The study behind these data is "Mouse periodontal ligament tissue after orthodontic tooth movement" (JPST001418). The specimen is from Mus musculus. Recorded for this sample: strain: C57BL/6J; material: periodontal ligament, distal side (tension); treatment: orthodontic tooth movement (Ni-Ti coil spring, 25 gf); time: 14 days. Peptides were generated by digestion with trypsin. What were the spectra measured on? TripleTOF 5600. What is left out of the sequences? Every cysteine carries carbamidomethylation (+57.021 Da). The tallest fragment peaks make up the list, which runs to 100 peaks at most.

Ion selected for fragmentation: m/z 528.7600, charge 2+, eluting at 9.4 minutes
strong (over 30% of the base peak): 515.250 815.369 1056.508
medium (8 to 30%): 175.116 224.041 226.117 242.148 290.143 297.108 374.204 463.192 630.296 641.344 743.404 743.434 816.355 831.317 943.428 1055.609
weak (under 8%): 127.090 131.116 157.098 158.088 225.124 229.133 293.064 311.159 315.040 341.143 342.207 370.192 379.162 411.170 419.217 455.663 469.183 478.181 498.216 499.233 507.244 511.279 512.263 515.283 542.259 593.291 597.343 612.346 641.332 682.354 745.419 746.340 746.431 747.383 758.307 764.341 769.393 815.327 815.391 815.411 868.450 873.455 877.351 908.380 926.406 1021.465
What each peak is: 1056.51 p, 515.25 y4, 815.37 y7, 943.43 y8, 630.30 y5, 175.12 y1, 242.15 b2, 290.14 y2, 542.26 b5, 225.12 b2-NH3, 926.41 y8-NH3, 341.14 int QDP
First choice: IQGQDPQDR (prob. 0.99)
Modified residues: none
Calculated monoisotopic mass: 1055.4996 Da
Error: +5.5 ppm
Intensity explained: 46%
From protein: C-type mannose receptor 2 (Mrc2, Q64449)
Position in protein: 985-993
Protein's organism: Mus musculus
Stretches of unproven order: G3-Q4, P6-Q7